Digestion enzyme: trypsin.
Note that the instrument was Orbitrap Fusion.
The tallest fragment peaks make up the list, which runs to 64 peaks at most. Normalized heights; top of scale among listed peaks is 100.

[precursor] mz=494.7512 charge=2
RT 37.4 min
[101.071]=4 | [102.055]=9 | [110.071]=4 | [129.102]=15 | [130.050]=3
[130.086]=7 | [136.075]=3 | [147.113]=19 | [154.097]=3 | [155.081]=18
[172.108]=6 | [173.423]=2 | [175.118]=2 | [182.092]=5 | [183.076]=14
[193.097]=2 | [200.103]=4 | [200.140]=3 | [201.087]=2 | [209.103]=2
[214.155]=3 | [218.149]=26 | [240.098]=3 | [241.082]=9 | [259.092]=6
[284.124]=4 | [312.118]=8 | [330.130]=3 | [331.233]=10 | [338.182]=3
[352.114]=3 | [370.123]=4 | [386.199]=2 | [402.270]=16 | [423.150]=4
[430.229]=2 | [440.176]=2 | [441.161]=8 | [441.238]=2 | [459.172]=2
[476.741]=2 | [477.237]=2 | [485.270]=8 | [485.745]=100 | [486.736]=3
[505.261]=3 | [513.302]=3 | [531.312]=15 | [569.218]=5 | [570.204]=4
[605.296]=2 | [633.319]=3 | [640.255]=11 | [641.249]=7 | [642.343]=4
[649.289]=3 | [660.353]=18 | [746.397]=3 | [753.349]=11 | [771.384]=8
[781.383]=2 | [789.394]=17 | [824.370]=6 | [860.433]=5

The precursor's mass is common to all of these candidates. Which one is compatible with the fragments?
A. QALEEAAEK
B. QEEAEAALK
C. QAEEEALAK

Answer C: QAEEEALAK. b and y ion matches: 4 for A, 5 for B and 9 for C.

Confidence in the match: 99%
Fragment assignments: 101.071 is a1; 102.055 is E immonium; 129.102 is y1-18; 130.086 is y1-17; 147.113 is y1; 172.108 is a2; 182.092 is b2-18; 183.076 is b2-17; 200.103 is b2; 200.140 is y2-18; 201.087 is int AE; 218.149 is y2; 241.082 is int EE-18; 259.092 is int EE; 312.118 is b3-17; 330.130 is int AEE; 331.233 is y3; 386.199 is y7-18^2; 402.270 is y4; 440.176 is b4-18; 441.161 is b4-17; 459.172 is int AEEE; 485.745 is p-18^2; 513.302 is y5-18; 531.312 is y5; 569.218 is b5-18; 570.204 is b5-17; 640.255 is b6-18; 642.343 is y6-18; 660.353 is y6; 771.384 is y7-18; 789.394 is y7; 824.370 is b8-18; 860.433 is y8